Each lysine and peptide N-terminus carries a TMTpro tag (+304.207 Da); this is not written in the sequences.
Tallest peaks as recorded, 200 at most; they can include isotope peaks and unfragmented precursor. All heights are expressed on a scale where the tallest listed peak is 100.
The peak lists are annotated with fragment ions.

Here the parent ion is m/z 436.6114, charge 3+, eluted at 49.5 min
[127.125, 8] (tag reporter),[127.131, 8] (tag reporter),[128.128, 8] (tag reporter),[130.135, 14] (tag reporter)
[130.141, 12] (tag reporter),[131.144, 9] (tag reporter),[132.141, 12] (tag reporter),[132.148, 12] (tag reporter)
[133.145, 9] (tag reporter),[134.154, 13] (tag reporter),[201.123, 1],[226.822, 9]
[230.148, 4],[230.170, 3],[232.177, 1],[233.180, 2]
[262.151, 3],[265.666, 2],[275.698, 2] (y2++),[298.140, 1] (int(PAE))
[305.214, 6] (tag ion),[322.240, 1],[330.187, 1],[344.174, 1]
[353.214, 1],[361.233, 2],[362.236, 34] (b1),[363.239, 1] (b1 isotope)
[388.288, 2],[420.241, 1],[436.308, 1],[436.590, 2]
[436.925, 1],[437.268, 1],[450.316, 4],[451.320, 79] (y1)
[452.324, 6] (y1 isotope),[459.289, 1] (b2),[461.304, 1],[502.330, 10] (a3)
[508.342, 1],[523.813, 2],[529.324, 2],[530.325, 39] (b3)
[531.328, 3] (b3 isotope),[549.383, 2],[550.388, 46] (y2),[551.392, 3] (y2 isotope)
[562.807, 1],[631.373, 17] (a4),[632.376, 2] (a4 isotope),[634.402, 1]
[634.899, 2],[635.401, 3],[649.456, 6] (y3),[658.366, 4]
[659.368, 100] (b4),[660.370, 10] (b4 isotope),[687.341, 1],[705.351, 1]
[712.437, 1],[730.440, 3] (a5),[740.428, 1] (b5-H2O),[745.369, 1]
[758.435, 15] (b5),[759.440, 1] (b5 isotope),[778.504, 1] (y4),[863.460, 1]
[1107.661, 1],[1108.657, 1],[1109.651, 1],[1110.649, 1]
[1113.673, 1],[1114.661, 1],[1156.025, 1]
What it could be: {"GPAEVVK": "secure"}
Modified residues: only the fixed ones
Chemical formula: C47[13C]14H104N10[15N]4O16
Monoisotopic mass: 1306.8106 Da
Matched intensity: 87%
Backbone bonds with an ion: 6 of 6
From protein: Large ribosomal subunit protein bL21 (rplU, Q6MGS3)
Location: 141-147
Taxon: Bdellovibrio bacteriovorus

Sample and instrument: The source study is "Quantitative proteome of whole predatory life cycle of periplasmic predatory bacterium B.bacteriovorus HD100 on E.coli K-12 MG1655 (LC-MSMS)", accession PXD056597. This sample is of Bdellovibrio bacteriovorus HD100 origin. Sample conditions: strain: HD100 and K-12 MG1655; material: cell pellet; genotype: wild type; medium: Ca/HEPES buffer. Peptides were produced with trypsin as the protease. Acquisition was done on Orbitrap Fusion Lumos.